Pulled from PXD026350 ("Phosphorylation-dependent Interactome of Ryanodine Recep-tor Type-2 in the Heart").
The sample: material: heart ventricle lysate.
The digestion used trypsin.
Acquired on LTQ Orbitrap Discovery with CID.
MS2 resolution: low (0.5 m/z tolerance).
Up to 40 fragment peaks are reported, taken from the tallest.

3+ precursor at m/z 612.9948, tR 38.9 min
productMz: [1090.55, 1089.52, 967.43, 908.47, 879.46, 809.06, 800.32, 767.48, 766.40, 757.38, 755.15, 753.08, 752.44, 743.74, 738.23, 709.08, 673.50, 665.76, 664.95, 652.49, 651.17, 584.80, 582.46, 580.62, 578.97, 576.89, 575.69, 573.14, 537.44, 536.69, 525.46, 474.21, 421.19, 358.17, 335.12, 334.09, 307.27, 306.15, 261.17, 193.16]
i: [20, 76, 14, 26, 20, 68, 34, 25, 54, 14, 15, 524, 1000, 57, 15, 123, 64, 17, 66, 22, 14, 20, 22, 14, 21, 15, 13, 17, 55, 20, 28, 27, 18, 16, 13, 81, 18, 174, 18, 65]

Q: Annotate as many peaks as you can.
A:
- a(1), 193.16
- a(2), 306.15
- b(2), 334.09
- b(4)-H2O, 474.21
- y(4), 537.44
- y(5), 652.49
- y(11)²⁺, 673.50
- y(12)²⁺, 709.08
- y(13)²⁺, 752.44
- y(6), 766.40
- y(6) M+1, 767.48
- y(14)²⁺, 809.06
- y(7), 879.46
- y(9), 1089.52
- y(9) M+1, 1090.55

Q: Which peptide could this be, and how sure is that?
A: [+57.0215]-YLSAQKPLLNDSQFR
Match confidence: 0.85
Close rivals: none

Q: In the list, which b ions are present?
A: b2.

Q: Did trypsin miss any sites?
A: There are none.

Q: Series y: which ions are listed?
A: y4, y5, y6, y7, y9, y11, y12, y13 and y14.